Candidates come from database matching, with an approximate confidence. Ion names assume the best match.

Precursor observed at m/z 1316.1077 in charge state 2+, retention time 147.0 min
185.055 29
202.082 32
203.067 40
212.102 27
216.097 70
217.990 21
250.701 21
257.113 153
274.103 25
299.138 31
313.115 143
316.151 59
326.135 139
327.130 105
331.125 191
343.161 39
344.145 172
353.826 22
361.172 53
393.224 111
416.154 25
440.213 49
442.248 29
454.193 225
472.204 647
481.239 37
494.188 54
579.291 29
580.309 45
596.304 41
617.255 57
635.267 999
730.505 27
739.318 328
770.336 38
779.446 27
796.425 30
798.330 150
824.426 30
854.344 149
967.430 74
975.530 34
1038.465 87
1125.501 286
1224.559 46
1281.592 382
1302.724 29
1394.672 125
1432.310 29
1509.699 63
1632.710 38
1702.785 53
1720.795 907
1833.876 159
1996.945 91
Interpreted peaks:
m/z 185.055: internal-DS-H2O
m/z 203.067: internal-DS
m/z 212.102: internal-PN
m/z 216.097: internal-SQ
m/z 257.113: b(2)
m/z 313.115: internal-DSQ-H2O
m/z 316.151: a(3)
m/z 326.135: b(3)-H2O
m/z 327.130: internal-PND
m/z 331.125: internal-DSQ
m/z 343.161: internal-NDI
m/z 344.145: b(3)
m/z 393.224: y(3)
m/z 440.213: internal-LPND
m/z 454.193: b(4)-H2O
m/z 472.204: b(4)
m/z 494.188: internal-DSQY
m/z 579.291: y(5)
m/z 596.304: internal-PNDIGV
m/z 617.255: b(5)-H2O
m/z 635.267: b(5)
m/z 739.318: y(6)
m/z 770.336: a(6)
m/z 798.330: b(6)
m/z 854.344: y(7)
m/z 967.430: y(8)
m/z 1038.465: y(9)
m/z 1125.501: y(10)
m/z 1224.559: y(11)
m/z 1281.592: y(12)
m/z 1394.672: y(13)
m/z 1509.699: y(14)
m/z 1702.785: y(16)-H2O
m/z 1720.795: y(16)
m/z 1833.876: y(17)
m/z 1996.945: y(18)
Putative IDs:
* [Acetyl]-VDSQYYLPNDIGVSALDC[Carbamidomethyl]GEAFR (99%)
Elemental formula: C115H171N29O40S | Mass error: +1.9 ppm | Intensity explained: 92% | Bond coverage: 17 of 22 | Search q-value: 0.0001 | From protein: Dipeptidyl peptidase 3 (DPP3, A0A671VIP8) | Organism: Sparus aurata | Residues whose order the peaks leave open: V1-D2, P8-N9, G19-E20, A21-R23

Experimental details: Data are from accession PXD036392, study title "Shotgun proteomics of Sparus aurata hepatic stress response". Taxonomy: Sparus aurata. Experimental condition: material: liver; trial: net handling; time: 45 days. Digestion: trypsin. Mass spectrometer used: Q Exactive.